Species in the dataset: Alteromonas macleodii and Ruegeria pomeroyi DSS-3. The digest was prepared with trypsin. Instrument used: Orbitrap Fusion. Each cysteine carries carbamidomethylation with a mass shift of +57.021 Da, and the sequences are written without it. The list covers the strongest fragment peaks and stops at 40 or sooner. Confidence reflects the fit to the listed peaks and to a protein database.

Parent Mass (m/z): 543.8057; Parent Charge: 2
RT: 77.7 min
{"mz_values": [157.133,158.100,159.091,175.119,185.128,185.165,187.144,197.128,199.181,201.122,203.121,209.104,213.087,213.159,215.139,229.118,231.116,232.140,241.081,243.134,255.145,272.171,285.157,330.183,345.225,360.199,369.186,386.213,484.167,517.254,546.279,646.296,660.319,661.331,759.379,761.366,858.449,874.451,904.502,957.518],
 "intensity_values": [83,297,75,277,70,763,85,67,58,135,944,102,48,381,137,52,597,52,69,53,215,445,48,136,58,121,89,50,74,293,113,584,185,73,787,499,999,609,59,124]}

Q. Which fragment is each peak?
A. a2 = 185.17 | y8 = 874.45 | y7 = 761.37 | b2 = 213.16 | y1 = 175.12 | y6 = 660.32 | y4 = 360.20 | y5 = 546.28 | imm(W) = 159.09

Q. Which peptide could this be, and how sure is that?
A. {"VIITNWGGAR": 0.99}
Probably co-isolated: MVVIEMNPR, charge 2, m/z 544.78; its peaks: b2 = 231.12 | y2 = 272.17 | b3 = 330.18 | y3 = 386.21 | y4 = 517.25 | y5 = 646.30 | y6 = 759.38 | y7 = 858.45 | y8 = 957.52